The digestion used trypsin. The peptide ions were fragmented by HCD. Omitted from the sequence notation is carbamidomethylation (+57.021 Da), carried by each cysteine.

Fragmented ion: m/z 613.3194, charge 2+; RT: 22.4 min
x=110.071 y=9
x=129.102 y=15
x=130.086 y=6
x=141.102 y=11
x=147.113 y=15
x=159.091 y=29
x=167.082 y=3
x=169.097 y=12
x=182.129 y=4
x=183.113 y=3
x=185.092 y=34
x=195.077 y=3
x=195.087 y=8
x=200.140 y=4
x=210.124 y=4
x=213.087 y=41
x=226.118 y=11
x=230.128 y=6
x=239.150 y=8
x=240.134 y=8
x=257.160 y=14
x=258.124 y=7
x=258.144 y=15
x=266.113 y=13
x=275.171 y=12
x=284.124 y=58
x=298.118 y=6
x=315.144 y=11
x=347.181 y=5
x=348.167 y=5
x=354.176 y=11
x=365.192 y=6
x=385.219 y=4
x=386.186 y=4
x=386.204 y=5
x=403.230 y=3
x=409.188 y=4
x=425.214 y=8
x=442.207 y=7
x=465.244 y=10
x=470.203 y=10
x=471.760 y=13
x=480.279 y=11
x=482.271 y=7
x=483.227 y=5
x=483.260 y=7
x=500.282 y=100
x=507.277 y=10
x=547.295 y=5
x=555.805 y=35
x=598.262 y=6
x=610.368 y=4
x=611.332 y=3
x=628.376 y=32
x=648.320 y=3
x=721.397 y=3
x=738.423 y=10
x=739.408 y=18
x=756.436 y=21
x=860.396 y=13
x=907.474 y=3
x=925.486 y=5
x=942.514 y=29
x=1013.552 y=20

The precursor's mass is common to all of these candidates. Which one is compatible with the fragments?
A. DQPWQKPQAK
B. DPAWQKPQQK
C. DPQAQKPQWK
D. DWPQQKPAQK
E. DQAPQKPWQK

Choice B, DPAWQKPQQK.

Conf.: 0.99
Ion assignments: y1-H2O = 129.102, y1-NH3 = 130.086, int. PA-CO = 141.102, y1 = 147.113, Imm-W = 159.091, int. PA = 169.097, a2 = 185.092, b2-H2O = 195.077, b2 = 213.087, int. PQ = 226.118, int. AW-CO = 230.128, y2-H2O = 257.160, int. AW = 258.124, y2-NH3 = 258.144, b3-H2O = 266.113, y2 = 275.171, b3 = 284.124, int. WQ = 315.144, int. PQQ = 354.176, y3-H2O = 385.219, y3-NH3 = 386.204, y3 = 403.230, a4 = 442.207, b4 = 470.203, y7^2 = 471.760, y4-H2O = 482.271, y4-NH3 = 483.260, y4 = 500.282, y8^2 = 507.277, y9-NH3^2 = 547.295, y9^2 = 555.805, b5 = 598.262, int. PAWQK = 611.332, y5 = 628.376, y6-NH3 = 739.408, y6 = 756.436, y7-NH3 = 925.486, y7 = 942.514, y8 = 1013.552